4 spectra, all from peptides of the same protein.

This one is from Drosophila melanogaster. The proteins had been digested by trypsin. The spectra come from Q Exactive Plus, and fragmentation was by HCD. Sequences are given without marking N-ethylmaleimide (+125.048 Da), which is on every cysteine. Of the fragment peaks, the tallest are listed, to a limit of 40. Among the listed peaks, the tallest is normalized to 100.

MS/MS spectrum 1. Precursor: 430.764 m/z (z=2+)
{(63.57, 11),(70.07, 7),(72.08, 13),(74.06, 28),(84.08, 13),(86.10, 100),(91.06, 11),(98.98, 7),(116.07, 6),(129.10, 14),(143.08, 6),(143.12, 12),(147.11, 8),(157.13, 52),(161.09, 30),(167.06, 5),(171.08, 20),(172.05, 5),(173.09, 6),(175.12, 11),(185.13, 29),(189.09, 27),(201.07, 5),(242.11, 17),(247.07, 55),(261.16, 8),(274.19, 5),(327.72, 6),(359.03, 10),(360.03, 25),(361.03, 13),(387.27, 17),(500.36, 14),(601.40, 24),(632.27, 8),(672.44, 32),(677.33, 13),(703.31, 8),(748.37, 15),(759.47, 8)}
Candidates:
1. TSATIIVR 0.99
What each peak is: 72.08 (immonium V), 74.06 (a1), 86.10 (immonium L/I), 161.09 (a2), 171.08 (b2-H2O), 173.09 (int. AT), 175.12 (y1), 189.09 (b2), 242.11 (b3-H2O), 274.19 (y2), 327.72 (y6-H2O^2+), 387.27 (y3), 500.36 (y4), 601.40 (y5), 672.44 (y6), 759.47 (y7)

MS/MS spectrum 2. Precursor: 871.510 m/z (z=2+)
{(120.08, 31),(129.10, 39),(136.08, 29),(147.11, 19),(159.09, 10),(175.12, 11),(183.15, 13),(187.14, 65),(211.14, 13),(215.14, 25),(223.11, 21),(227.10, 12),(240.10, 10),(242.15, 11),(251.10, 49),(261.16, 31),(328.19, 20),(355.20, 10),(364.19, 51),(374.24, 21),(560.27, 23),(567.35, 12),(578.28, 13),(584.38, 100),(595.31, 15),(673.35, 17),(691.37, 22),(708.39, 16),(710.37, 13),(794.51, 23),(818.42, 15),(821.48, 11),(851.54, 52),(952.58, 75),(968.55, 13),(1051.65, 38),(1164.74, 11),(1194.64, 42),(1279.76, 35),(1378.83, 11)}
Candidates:
1. SYLVDLVTGPIPLINK 0.99
What each peak is: 129.10 (y1-H2O), 136.08 (immonium Y), 147.11 (y1), 183.15 (int. PI-CO), 211.14 (int. PI), 223.11 (a2), 251.10 (b2), 261.16 (y2), 328.19 (int. LVD), 355.20 (int. VTGP), 364.19 (b3), 374.24 (y3), 560.27 (b5-H2O), 567.35 (y5-NH3), 578.28 (b5), 584.38 (y5), 673.35 (b6-H2O), 691.37 (b6), 794.51 (y7), 851.54 (y8), 952.58 (y9), 1051.65 (y10), 1164.74 (y11), 1279.76 (y12), 1378.83 (y13)

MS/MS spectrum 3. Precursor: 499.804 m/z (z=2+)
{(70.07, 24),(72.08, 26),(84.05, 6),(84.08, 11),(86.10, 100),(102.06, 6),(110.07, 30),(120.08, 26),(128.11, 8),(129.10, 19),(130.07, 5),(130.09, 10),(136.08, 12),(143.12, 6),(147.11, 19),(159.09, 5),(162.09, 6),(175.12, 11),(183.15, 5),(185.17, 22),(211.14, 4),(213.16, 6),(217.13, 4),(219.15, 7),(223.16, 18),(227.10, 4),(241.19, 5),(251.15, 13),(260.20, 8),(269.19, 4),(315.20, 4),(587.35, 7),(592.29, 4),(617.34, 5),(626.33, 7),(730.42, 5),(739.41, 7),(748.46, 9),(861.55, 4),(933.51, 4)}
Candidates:
1. HIFDLLLK 0.99
What each peak is: 84.08 (immonium K-NH3), 86.10 (immonium L/I), 110.07 (immonium H), 120.08 (immonium F), 129.10 (y1-H2O), 130.09 (y1-NH3), 147.11 (y1), 223.16 (a2), 251.15 (b2), 260.20 (y2), 626.33 (b5), 739.41 (b6), 748.46 (y6), 861.55 (y7)

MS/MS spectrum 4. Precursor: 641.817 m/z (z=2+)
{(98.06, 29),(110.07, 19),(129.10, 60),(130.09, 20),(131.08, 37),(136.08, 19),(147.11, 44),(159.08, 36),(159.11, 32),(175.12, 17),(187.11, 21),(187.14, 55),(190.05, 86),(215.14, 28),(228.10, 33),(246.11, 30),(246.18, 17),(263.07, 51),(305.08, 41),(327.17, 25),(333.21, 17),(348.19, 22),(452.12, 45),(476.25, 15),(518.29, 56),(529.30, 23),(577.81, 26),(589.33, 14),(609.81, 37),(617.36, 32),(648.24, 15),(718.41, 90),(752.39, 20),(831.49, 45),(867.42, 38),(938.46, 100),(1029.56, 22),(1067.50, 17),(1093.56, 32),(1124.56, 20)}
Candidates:
1. SASVADYIQSNK 0.99
What each peak is: 129.10 (y1-H2O), 130.09 (y1-NH3), 131.08 (a2), 136.08 (immonium Y), 147.11 (y1), 159.08 (b2), 228.10 (b3-H2O), 246.11 (b3), 327.17 (b4-H2O), 348.19 (y3), 476.25 (y4), 589.33 (y5), 752.39 (y6), 867.42 (y7), 938.46 (y8), 1124.56 (y10)

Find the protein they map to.
Structural maintenance of chromosomes protein 5 (SMC5, Q7YU66).

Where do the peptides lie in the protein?
SASVADYIQSNK (70-81), TSATIIVR (82-89), SYLVDLVTGPIPLINK (530-545), HIFDLLLK (980-987).

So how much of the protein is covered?
Out of 1034 residues, 44; that is 4%.